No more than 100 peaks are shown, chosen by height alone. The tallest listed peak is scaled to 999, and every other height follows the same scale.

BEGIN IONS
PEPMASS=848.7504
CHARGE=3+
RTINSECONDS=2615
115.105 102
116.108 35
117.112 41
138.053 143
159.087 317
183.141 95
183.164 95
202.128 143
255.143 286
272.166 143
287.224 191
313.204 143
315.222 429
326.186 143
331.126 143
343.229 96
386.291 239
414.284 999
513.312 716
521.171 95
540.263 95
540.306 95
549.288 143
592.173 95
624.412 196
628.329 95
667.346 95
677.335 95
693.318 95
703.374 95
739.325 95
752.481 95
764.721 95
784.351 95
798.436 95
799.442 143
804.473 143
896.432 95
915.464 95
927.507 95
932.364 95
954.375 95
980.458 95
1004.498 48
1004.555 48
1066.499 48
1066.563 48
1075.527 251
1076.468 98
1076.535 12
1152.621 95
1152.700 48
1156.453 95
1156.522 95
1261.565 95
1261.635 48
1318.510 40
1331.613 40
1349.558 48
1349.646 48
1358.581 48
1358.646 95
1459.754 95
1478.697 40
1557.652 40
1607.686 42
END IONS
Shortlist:
#1 [iTRAQ4plex]-GLVPLAGSNNESWC[Methylthio]QGLDGLAPR (prob. 99%)
Mods: an iTRAQ 4-plex tag on the N-terminus and methylthio (MMTS) blocking on C14 | Molecular formula: C106[13C]3H174N31[15N]O34S2 | Error: -3.5 ppm | Share of listed intensity explained: 54% | Bond coverage: 12 of 22 | Observed mass: 2543.229 Da | Order taken from the database: P4-L5, A6-G7, S8-N10, E11-S12, C14-Q15, G16-L17, G19-A21, P22-R23
Matched peaks: 272.166: y2, 513.312: y5, 628.329: y6, 798.436: y8, 1075.527: y10, 1261.565: y11, 739.325: y13^2, 202.128: b1, 315.222: b2, 414.284: b3, 624.412: b5, 752.481: b7, 255.143: y2-NH3, 326.186: y3-NH3, 1331.613: y12-NH3, 287.224: a2, 386.291: a3, 331.126: internal NES, 540.263: internal PLAGSN, 115.105: reporter, 116.108: reporter, 117.112: reporter, 1076.535: y10 isotope

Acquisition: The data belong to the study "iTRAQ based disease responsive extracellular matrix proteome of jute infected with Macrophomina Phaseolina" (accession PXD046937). The sample under study is from Corchorus olitorius. Experimental condition: run type: fraction series; material: seedling extracellular matrix; extract: CaCl2-extracted cell wall proteins; itraq mix: uninfected control (114), Macrophomina phaseolina infected 24 h (115), 48 h (116), 96 h (117); fraction: SCX fraction 5. For digestion, trypsin was used. The instrument was TripleTOF 6600.